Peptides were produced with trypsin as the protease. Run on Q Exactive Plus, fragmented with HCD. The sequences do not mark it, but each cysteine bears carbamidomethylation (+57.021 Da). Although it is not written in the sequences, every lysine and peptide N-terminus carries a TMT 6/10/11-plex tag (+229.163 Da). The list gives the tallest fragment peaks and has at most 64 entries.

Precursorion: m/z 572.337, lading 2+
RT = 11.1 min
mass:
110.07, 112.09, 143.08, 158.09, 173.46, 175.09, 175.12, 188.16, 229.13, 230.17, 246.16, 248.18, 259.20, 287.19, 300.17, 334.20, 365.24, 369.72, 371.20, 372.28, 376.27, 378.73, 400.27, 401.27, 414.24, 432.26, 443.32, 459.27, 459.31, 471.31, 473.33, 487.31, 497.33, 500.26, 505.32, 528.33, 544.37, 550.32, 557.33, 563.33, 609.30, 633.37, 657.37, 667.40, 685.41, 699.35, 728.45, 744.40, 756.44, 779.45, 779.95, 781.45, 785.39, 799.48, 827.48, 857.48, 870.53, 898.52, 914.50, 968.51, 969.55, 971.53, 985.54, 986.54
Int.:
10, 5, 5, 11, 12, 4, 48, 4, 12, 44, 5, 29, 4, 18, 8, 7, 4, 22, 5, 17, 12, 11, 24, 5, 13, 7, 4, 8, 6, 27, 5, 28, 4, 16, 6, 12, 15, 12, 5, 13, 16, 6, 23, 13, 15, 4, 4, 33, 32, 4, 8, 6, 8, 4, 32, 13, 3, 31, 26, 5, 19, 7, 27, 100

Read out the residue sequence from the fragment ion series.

Precursor (2+) at m/z 572.337: neutral mass 1142.659 Da.

y-ion ladder, read starting at the C-terminus, from H2O plus a proton (19.018):
y1 175.12: +156.10 = R
y2 246.16: +71.04 = A
y 657.37: +411.21 = an unassigned stretch
y 744.40: +87.03 = S
y 857.48: +113.08 = L/I
From the last y ion to the intact peptide (MH+): 286.19 = G with the terminal +229.16

b series, N-terminal residue first, counted from a proton (1.007):
b1 287.19: +286.18 = G with the terminal +229.16
b2 400.27: +113.08 = L/I
b3 487.31: +87.04 = S
b5 685.41: +198.10 = a gap that may be P + T (this step gives no order)
b6 756.44: +71.03 = A
b7 827.48: +71.04 = A
b8 898.52: +71.04 = A
b9 969.55: +71.03 = A
Whole peptide (MH+, less water) minus the last b ion: 156.11 = R

The steps fix GLS(198.10 Da)AAAAR, where a mass stands for residues that they leave open. Each L may be isoleucine.

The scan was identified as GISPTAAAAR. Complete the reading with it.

PT weighs 198.100, for the gap of 198.10.
The whole peptide comes to 1142.661 Da, against 1142.659 measured.

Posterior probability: 0.99
Labelled peaks:
112.09  imm R-17
143.08  int(AA)
158.09  y1-17
175.12  y1
229.13  y2-17
230.17  tag ion
246.16  y2
259.20  a1
287.19  b1
300.17  y3-17
371.20  y4-17
372.28  a2
400.27  b2
459.31  a3
487.31  b3
563.33  prec-18^2
657.37  y7
667.40  b5-18
685.41  b5
728.45  a6
744.40  y8
756.44  b6
799.48  a7
827.48  b7
857.48  y9
870.53  a8
898.52  b8
969.55  b9